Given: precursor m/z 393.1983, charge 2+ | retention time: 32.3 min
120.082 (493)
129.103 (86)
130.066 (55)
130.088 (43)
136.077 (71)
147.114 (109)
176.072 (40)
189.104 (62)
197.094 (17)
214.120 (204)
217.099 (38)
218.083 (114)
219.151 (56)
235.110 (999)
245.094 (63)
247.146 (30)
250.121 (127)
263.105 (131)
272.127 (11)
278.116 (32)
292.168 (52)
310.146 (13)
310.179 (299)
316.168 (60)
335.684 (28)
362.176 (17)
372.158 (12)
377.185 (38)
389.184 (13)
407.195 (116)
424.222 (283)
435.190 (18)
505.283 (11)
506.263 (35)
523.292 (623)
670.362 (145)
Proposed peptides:
1. N[+0.9840]FVNYK	0.99
PTMs: deamidation on N1
Chemical formula: C37H52N8O11
Theoretical neutral mass: 784.3756 Da
Mass error: +8.3 ppm
Explained intensity: 90%
Species: Homo sapiens
Order not fixed by the main ion series: none
Assignments: 147.11 y1 +K, 310.18 y2 +Y, 424.22 y3 +N, 523.29 y4 +V, 670.36 y5 +F, 335.68 y5²⁺, 263.11 b2 +N[+0.9840]F, 362.18 b3 +V, 129.10 y1-H2O, 130.09 y1-NH3, 292.17 y2-H2O, 407.20 y3-NH3, 505.28 y4-H2O, 506.26 y4-NH3, 245.09 b2-H2O, 235.11 a2, 214.12 int VN, 219.15 int FV-CO, 247.15 int FV, 250.12 int NY-CO, 278.12 int NY, 377.19 int VNY, 120.08 imm. F, 136.08 imm. Y

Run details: Organism(s): Homo sapiens. Digestion was done with trypsin. Fragmentation | HCD.